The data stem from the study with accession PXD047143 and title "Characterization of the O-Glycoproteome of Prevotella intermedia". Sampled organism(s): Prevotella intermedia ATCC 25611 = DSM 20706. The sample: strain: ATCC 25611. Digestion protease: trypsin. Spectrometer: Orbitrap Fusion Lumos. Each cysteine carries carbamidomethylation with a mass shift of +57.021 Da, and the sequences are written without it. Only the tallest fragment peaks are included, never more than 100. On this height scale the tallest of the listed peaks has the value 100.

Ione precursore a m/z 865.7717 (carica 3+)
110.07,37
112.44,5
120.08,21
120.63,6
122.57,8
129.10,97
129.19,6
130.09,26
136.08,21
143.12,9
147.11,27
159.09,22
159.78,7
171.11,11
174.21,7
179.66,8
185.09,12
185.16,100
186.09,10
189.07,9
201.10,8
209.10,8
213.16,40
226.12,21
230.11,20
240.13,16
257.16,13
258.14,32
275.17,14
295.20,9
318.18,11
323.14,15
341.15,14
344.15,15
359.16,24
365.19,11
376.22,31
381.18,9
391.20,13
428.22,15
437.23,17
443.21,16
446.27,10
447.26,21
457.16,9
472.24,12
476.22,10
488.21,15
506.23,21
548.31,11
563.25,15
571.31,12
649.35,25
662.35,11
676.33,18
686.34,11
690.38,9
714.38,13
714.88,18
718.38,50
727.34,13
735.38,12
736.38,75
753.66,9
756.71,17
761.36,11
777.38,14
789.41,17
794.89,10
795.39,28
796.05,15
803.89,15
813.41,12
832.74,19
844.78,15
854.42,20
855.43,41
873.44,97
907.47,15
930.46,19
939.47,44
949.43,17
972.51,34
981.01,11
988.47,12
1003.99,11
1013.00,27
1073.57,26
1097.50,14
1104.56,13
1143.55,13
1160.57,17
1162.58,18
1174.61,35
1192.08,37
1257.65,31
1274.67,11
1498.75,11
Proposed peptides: {"VLN[Deamidated]DKFGITDGLM[Oxidation]TTVHSTTATQK": "98%"}
Molecular formula: C111H183N29O40S; Theoretical neutral mass: 2594.2898 Da; Share of listed intensity explained: 71%; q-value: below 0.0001
Annotation:
mz,ion
110.07,immonium H
120.08,immonium F
129.10,y1-H2O
130.09,y1-NH3
143.12,internal GI-CO
147.11,y1
171.11,internal GI
185.16,a2
213.16,b2
230.11,internal TQ
257.16,y2-H2O
258.14,y2-NH3
275.17,y2
318.18,internal FGI
344.15,internal LN[Deamidated]D
359.16,internal N[Deamidated]DK
376.22,y3
391.20,internal DKF
428.22,y8-H2O^2+
437.23,y8^2+
443.21,b4
446.27,internal KFGI
447.26,y4
472.24,internal LN[Deamidated]DK
506.23,internal N[Deamidated]DKF
548.31,y5
571.31,b5
649.35,y6
690.38,a6
718.38,b6
736.38,y7
756.71,y21^3+
794.89,y15-H2O^2+
795.39,y15-NH3^2+
803.89,y15^2+
832.74,y23^3+
854.42,y16^2+
855.43,y8-H2O
873.44,y8
907.47,y18-CH4SO^2+
930.46,b17^2+
939.47,y18^2+
972.51,y9
981.01,y19-CH4SO^2+
1003.99,y19-H2O^2+
1013.00,y19^2+
1073.57,y10
1104.56,b10
1174.61,y11
1192.08,y22^2+
1257.65,b12-NH3
1274.67,b12